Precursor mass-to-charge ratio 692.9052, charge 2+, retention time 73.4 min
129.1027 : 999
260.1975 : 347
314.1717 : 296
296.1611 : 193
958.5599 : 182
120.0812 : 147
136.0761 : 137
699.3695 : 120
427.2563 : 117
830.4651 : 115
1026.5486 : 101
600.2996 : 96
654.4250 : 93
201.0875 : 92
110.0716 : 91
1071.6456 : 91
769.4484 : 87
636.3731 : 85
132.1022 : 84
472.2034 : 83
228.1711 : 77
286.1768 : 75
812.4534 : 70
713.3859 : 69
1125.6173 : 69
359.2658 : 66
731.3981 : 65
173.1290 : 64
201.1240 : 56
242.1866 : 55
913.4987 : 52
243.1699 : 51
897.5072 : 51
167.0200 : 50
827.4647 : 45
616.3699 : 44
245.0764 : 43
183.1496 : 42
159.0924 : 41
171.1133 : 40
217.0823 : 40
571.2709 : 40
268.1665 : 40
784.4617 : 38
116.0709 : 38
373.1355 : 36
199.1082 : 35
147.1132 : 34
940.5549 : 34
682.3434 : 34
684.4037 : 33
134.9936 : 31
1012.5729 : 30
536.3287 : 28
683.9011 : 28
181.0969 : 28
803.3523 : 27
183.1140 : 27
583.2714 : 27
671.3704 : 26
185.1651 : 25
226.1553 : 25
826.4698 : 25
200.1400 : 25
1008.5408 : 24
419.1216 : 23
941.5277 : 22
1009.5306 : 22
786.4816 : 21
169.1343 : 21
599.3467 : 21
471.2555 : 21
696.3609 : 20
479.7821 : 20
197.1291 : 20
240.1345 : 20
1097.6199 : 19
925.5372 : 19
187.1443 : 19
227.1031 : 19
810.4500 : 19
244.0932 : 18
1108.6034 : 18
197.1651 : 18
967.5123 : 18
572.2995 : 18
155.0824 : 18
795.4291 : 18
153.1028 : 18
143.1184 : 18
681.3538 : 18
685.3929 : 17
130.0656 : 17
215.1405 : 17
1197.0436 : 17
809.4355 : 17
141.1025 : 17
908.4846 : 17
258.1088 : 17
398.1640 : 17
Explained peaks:
  132.10 y1
  173.13 internal SL-CO
  183.11 internal SL-H2O
  201.09 b2
  201.12 internal SL
  228.17 internal KV
  242.19 y2-H2O
  243.17 y2-NH3
  244.09 internal DQ
  258.11 internal QE
  260.20 y2
  286.18 a3
  296.16 b3-H2O
  314.17 b3
  359.27 y3
  373.14 internal DQE
  427.26 b4
  471.26 internal KVDQ
  472.20 internal VDQE
  479.78 y8^2
  536.33 y9^2
  599.35 y5-NH3
  616.37 y5
  654.43 b6
  683.90 precursor-H2O^2
  684.40 precursor-H2O^2+i
  713.39 y6-H2O
  731.40 y6
  769.45 b7
  812.45 y7-H2O
  830.47 y7
  897.51 b8
  940.55 y8-H2O
  941.53 y8-NH3
  958.56 y8
  1008.54 b9-H2O
  1009.53 b9-NH3
  1026.55 b9
  1071.65 y9
  1097.62 a10
  1125.62 b10
Match: [Acetyl]-ASLLKVDQEVKL
Match confidence: 0.99
Modified residues: acetylation on the N-terminus
Precursor mass error: -1.1 ppm
Share of listed intensity explained: 50%
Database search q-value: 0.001
Order taken from the database: A1-S2

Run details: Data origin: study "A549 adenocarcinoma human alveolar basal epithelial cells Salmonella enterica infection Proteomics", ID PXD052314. Species listed for the study: Escherichia coli and Homo sapiens. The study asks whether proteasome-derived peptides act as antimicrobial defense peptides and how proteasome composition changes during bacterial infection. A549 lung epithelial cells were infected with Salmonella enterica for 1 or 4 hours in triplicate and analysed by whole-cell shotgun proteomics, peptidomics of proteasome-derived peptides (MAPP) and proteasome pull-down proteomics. Recorded for this sample: strain: A549; material: cells. Protease treatment was omitted before the peptides were measured. Mass spectrometer: Orbitrap Exploris 480. Fragmentation method: HCD.